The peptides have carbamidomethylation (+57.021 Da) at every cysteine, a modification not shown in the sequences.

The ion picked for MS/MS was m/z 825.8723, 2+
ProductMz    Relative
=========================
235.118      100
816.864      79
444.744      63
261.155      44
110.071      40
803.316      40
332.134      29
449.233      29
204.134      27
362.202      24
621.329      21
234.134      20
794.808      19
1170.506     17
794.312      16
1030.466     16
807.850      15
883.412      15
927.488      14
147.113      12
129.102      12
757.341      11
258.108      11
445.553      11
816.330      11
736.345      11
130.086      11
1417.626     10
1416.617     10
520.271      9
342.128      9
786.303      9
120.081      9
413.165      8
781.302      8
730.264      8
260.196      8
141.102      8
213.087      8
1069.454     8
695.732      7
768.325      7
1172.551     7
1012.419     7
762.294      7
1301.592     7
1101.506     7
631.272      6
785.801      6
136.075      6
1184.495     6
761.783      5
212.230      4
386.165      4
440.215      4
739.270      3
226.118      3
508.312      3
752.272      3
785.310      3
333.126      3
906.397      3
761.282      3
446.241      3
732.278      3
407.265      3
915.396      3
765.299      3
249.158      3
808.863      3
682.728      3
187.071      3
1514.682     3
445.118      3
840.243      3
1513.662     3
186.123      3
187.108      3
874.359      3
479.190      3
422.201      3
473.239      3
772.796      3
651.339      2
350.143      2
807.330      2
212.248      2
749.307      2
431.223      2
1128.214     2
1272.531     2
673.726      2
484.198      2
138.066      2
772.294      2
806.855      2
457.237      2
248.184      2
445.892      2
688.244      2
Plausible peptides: unknown
Neutral mass: 1649.730 Da

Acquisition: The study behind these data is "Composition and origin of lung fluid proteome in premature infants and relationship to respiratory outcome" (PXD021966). The specimen is from Homo sapiens. Sample conditions: material: blood plasma; clinical group: intubated premature infant with lung injury. Digested with trypsin. Acquired on Q Exactive with HCD.